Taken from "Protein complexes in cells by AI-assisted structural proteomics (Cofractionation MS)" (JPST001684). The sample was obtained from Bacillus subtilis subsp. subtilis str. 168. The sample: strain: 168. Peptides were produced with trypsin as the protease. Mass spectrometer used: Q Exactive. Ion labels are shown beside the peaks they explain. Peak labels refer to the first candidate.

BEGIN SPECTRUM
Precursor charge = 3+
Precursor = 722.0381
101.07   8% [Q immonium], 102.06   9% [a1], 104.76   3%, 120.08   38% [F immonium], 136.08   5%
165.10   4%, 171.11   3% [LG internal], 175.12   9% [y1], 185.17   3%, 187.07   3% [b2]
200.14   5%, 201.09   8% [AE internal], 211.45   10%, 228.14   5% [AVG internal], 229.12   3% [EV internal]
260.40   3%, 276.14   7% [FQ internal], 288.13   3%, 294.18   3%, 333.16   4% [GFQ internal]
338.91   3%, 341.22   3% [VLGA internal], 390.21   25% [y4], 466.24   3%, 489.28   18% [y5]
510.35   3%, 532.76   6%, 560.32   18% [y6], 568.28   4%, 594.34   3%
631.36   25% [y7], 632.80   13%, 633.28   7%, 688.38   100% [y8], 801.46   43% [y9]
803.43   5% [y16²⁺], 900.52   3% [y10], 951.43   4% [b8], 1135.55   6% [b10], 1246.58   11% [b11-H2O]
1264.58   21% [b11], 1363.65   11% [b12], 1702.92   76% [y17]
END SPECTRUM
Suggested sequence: EGFQPLQELAEVLGAAVGASR + a sodium ion in place of a proton (+21.982 Da) (site open) [highly likely]
Source protein: Electron transfer flavoprotein subunit alpha (etfA, P94551)
Taxon: Bacillus subtilis